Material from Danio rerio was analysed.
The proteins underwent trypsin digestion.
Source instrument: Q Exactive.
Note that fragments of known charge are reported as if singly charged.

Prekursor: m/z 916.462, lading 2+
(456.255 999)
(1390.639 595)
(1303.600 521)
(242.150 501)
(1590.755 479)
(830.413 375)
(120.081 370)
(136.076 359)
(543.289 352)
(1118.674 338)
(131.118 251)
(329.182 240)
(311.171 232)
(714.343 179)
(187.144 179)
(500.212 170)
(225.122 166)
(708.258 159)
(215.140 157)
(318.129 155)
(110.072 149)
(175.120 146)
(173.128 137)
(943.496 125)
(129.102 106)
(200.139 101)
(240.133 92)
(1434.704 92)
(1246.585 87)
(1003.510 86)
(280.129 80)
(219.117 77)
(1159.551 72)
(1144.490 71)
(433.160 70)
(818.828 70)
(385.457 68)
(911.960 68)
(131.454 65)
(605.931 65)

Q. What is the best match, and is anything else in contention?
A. {"LQSLSGSSEITWSPPSR": "99%"}

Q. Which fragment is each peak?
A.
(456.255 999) y4
(1390.639 595) y13
(1303.600 521) n/a
(242.150 501) b2
(1590.755 479) y15
(830.413 375) y7
(120.081 370) n/a
(136.076 359) n/a
(543.289 352) y5
(1118.674 338) n/a
(131.118 251) n/a
(329.182 240) b3
(311.171 232) b3-H2O
(714.343 179) n/a
(187.144 179) internal IT-CO
(500.212 170) n/a
(225.122 166) b2-NH3
(708.258 159) n/a
(215.140 157) internal IT
(318.129 155) n/a
(110.072 149) n/a
(175.120 146) y1
(173.128 137) n/a
(943.496 125) y8
(129.102 106) n/a
(200.139 101) n/a
(240.133 92) n/a
(1434.704 92) n/a
(1246.585 87) y11
(1003.510 86) n/a
(280.129 80) n/a
(219.117 77) n/a
(1159.551 72) y10
(1144.490 71) n/a
(433.160 70) n/a
(818.828 70) n/a
(385.457 68) n/a
(911.960 68) n/a
(131.454 65) n/a
(605.931 65) n/a

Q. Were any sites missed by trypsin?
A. None were missed.

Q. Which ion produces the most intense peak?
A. m/z 456.255 is identified as y4, representing the last 4 residues (PPSR), charge 1+.